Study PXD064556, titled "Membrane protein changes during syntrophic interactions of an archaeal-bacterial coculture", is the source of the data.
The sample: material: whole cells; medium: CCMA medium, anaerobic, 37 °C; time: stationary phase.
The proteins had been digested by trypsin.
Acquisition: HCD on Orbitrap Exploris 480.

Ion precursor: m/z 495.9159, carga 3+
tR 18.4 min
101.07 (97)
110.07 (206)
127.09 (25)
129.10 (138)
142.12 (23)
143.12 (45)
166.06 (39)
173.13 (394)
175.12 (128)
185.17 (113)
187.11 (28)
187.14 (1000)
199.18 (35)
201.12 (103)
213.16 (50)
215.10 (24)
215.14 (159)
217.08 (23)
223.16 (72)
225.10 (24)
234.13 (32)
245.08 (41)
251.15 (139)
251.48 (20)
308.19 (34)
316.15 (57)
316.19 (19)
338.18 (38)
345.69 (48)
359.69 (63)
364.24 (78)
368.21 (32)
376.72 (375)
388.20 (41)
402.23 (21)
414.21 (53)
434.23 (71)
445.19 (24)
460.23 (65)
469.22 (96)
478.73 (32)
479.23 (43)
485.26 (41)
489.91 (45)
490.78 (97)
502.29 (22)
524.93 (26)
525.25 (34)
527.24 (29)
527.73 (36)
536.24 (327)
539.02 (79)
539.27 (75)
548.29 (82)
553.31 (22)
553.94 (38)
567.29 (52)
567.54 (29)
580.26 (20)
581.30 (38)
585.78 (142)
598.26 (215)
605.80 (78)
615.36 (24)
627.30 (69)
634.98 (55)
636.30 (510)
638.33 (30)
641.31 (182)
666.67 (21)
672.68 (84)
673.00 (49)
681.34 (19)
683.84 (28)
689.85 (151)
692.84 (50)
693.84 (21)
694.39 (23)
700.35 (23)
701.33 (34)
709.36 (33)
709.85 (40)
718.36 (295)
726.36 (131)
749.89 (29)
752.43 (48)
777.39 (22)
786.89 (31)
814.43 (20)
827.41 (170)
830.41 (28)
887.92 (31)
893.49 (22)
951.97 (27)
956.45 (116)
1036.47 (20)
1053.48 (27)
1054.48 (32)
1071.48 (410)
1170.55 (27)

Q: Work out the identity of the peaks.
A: y1 +R at 175.12, y2 +Y at 338.18, y3 +M at 469.22, y4 +E at 598.26, y5 +K at 726.36, y6 +T at 827.41, y6++ at 414.21, y7 +E at 956.45, y7++ at 478.73, y8 +D at 1071.48, y8++ at 536.24, y9 +V at 1170.55, y9++ at 585.78, y10++ +T at 636.30, y11++ +L at 692.84, b2 +TL at 215.14, b3 +T at 316.19, y4-H2O at 580.26, y8-H2O++ at 527.24, y8-NH3++ at 527.73, y10-H2O++ at 627.30, y11-H2O++ at 683.84, b6-H2O at 641.31, a2 at 187.14, prec-H2O+++ at 489.91, internal TV-CO at 173.13, internal TV at 201.12, internal VD at 215.10, internal DE-CO at 217.08, internal DE at 245.08, internal TVD at 316.15, internal TVDE at 445.19

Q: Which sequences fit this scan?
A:
1. TLTVDETKEMYR | confident, 99%

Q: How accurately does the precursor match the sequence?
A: Using the theoretical m/z of 495.9133, one obtains an error of +5.2 ppm.

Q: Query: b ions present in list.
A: b2 and b3.